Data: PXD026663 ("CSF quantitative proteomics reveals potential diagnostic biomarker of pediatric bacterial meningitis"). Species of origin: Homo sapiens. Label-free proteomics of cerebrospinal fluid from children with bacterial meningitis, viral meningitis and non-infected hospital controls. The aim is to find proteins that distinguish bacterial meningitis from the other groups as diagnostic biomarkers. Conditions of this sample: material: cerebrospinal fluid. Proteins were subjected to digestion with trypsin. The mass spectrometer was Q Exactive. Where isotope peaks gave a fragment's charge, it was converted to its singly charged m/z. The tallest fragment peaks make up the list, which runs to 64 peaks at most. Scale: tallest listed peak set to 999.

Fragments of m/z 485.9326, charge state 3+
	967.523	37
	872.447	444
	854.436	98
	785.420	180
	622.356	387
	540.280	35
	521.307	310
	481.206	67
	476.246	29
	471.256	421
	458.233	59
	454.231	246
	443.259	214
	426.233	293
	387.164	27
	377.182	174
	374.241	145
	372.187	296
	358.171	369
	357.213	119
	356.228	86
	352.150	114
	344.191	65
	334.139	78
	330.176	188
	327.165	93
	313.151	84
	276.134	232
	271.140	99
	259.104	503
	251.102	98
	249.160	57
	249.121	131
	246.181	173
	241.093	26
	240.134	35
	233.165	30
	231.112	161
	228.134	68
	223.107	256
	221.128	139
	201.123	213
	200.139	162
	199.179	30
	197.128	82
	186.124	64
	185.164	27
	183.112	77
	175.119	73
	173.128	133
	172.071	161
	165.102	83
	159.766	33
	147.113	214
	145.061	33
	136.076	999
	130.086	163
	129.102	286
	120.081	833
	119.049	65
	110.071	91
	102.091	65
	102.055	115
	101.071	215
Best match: LSGNVLSYTFQVK (99%)
Mods: none | Chemical formula: C67H106N16O20 | Precursor error: -0.7 ppm | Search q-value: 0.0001 | From protein: Complement component C7 (C7, P10643) | Residues: 179-191 | Taxon: Homo sapiens | Residues the ladder does not order: L1-S2, G3-N4
Assignments: imm Q at 101.071, imm F at 120.081, y1-H2O at 129.102, y1-NH3 at 130.086, imm Y at 136.076, internal SG at 145.061, y1 at 147.113, internal GN at 172.071, a2 at 173.128, b2-H2O at 183.112, internal QV-CO at 200.139, b2 at 201.123, internal TF-CO at 221.128, internal SY-CO at 223.107, internal QV at 228.134, internal TF-H2O at 231.112, b3-H2O at 240.134, internal SGN-H2O at 241.093, y2 at 246.181, internal TF at 249.121, internal SY at 251.102, internal SGN at 259.104, internal GNV at 271.140, internal FQ at 276.134, internal SYT-H2O at 334.139, a4 at 344.191, internal SYT at 352.150, y3-H2O at 356.228, y3-NH3 at 357.213, internal SGNV at 358.171, b4 at 372.187, y3 at 374.241, internal TFQ at 377.182, a5 at 443.259, b5-NH3 at 454.231, b5 at 471.256, y4 at 521.307, y5 at 622.356, y6 at 785.420, y7-H2O at 854.436, y7 at 872.447, y8-H2O at 967.523